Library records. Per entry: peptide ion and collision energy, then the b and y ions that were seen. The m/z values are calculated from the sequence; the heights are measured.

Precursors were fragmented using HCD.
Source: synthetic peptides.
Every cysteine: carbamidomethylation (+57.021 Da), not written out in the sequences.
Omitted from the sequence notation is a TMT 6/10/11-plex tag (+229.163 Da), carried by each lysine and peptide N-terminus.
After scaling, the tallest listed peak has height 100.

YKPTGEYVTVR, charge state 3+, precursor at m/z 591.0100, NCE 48
175.119:100 y1 | 567.832:49 b6²⁺ | 393.234:29 b1 | 375.749:16 b2²⁺ | 1021.531:16 y9 | 637.367:13 y5 | 274.187:12 y2 | 503.310:12 b5²⁺ | 649.363:10 b7²⁺ | 375.235:9 y3
474.303:6 y4 | 474.800:6 b4²⁺ | 823.431:5 y7 | 750.491:4 b2 | 924.479:4 y8 | 1134.656:3 b6 | 689.898:1 y10²⁺ | 698.897:1 b8²⁺ | 766.409:1 y6

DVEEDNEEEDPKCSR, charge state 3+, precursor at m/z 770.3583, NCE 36
438.750:100 y5²⁺ | 1433.575:22 b10 | 746.849:13 y10²⁺ | 817.378:13 b5 | 876.492:8 y5 | 625.306:7 y8²⁺ | 702.351:7 b4 | 345.197:5 b1 | 496.263:4 y6²⁺ | 560.785:4 y7²⁺
573.308:4 b3 | 931.421:4 b6 | 1060.463:4 b7 | 1067.978:4 b14²⁺ | 175.119:2 y1 | 444.266:2 b2 | 868.883:2 y12²⁺ | 944.447:2 b12²⁺ | 982.939:2 y14²⁺ | 1318.548:2 b9
422.182:1 y3 | 1189.506:1 b8

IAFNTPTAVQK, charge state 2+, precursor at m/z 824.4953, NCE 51
343.254:100 b1 | 414.291:77 b2 | 561.360:25 b3 | 376.276:22 y1 | 675.403:20 b4 | 504.334:12 y2 | 603.403:4 y3 | 776.450:4 b5 | 674.440:3 y4 | 872.540:1 y6

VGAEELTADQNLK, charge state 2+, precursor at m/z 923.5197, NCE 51
386.260:100 b2 | 586.340:82 b4 | 329.239:78 b1 | 457.297:65 b3 | 715.382:57 b5 | 376.276:39 y1 | 489.360:12 y2 | 828.466:8 b6 | 603.403:4 y3 | 929.514:3 b7
731.461:2 y4 | 1115.578:2 b9

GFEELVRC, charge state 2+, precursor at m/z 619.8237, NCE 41
692.345:100 b4 | 805.429:47 b5 | 563.303:36 b3 | 179.048:20 y1 | 547.302:16 y4 | 676.345:15 y5 | 287.192:14 b1 | 904.498:14 b6 | 434.260:13 b2 | 335.150:10 y2
530.803:7 b7²⁺ | 952.456:4 y7

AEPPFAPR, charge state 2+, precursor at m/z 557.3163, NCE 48
430.250:100 b2 | 527.303:62 b3 | 684.383:60 y6 | 301.207:44 b1 | 272.172:25 y2 | 175.119:22 y1 | 587.330:11 y5 | 624.355:11 b4 | 771.424:7 b5 | 490.277:5 y4
294.169:1 y5²⁺ | 842.461:1 b6

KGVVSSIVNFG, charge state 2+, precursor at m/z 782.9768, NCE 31
671.927:100 b9²⁺ | 614.905:76 b8²⁺ | 565.371:63 b7²⁺ | 508.829:37 b6²⁺ | 745.461:26 b10²⁺ | 587.428:9 b1 | 1129.734:8 b7 | 1228.803:8 b8 | 223.108:6 y2 | 465.313:5 b5²⁺
1016.650:5 b6 | 337.151:4 y3 | 842.586:4 b4 | 743.518:3 b3 | 436.219:2 y4 | 644.450:2 b2 | 929.618:2 b5 | 1342.846:2 b9

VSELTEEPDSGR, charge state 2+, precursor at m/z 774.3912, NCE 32
319.172:100 y3 | 531.252:48 y5 | 1017.530:43 b7 | 1229.610:30 b9 | 329.239:29 b1 | 1219.544:28 y11 | 888.488:23 b6 | 545.313:22 b3 | 658.397:16 b4 | 660.295:16 y6
759.445:12 b5 | 175.119:11 y1 | 1003.469:11 y9 | 890.385:10 y8 | 416.271:8 b2 | 789.337:5 y7 | 1132.512:5 y10 | 1373.663:4 b11 | 232.140:3 y2 | 434.199:1 y4
1316.642:1 b10

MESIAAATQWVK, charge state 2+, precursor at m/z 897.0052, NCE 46
577.285:100 b3 | 490.253:71 b2 | 761.406:71 b5 | 376.276:54 y1 | 690.369:52 b4 | 361.211:43 b1 | 832.444:43 b6 | 903.481:22 b7 | 475.344:21 y2 | 661.423:12 y3
1004.528:6 b8 | 789.482:3 y4 | 890.530:3 y5 | 1132.587:2 b9

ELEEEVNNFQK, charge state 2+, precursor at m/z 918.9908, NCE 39
359.213:100 b1 | 859.425:79 b5 | 376.276:70 y1 | 601.339:54 b3 | 730.382:48 b4 | 472.297:42 b2 | 504.334:42 y2 | 958.493:29 b6 | 879.489:27 y5 | 651.403:25 y3
765.446:23 y4 | 1072.536:22 b7 | 1186.579:21 b8 | 978.557:15 y6 | 1236.642:10 y8 | 1333.647:10 b9 | 1107.600:9 y7 | 1365.685:8 y9 | 1478.769:8 y10 | 1461.706:7 b10

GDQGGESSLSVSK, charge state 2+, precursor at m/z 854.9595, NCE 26
402.219:100 b2 | 463.308:56 y2 | 773.363:31 b6 | 376.276:30 y1 | 649.408:30 y4 | 1307.700:26 y11 | 936.556:24 y7 | 530.277:21 b3 | 562.376:15 y3 | 1246.611:13 b11
1060.511:12 b9 | 762.492:10 y5 | 849.524:10 y6 | 1179.642:10 y10 | 587.299:9 b4 | 1147.543:9 b10 | 287.192:8 b1 | 860.395:8 b7 | 947.427:8 b8 | 1333.643:7 b12
644.320:6 b5 | 1122.620:5 y9 | 1065.599:3 y8 | 1422.727:3 y12

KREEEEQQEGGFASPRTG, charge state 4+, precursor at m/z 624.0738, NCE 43
588.310:100 y6 | 517.273:75 y5 | 694.383:74 b7²⁺ | 630.353:73 b6²⁺ | 849.421:69 y9 | 430.241:63 y4 | 463.258:59 b7³⁺ | 792.400:31 y8 | 420.571:29 b6³⁺ | 565.832:29 b5²⁺
758.412:27 b8²⁺ | 735.378:23 y7 | 978.464:20 y10 | 851.444:19 b10²⁺ | 505.944:17 b8³⁺ | 879.955:15 b11²⁺ | 501.311:14 b4²⁺ | 377.557:13 b5³⁺ | 334.543:12 b4³⁺ | 822.933:9 b9²⁺
215.624:7 y4²⁺ | 436.790:7 b3²⁺ | 548.958:6 b9³⁺ | 333.188:5 y3 | 372.268:5 b2²⁺ | 567.965:5 b10³⁺ | 1106.522:4 y11 | 177.087:2 y2 | 259.140:2 y5²⁺ | 425.214:2 y9²⁺
587.428:2 b1 | 1259.700:2 b6

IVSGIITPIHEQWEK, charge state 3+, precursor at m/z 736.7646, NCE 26
543.282:100 y6²⁺ | 648.351:80 y8²⁺ | 630.898:60 b10²⁺ | 691.398:60 y3 | 695.419:60 b11²⁺ | 759.448:60 b12²⁺ | 376.276:40 y1 | 505.318:40 y2 | 819.456:40 y4 | 913.592:40 b7
948.499:40 y5 | 812.544:20 b6 | 1123.729:20 b9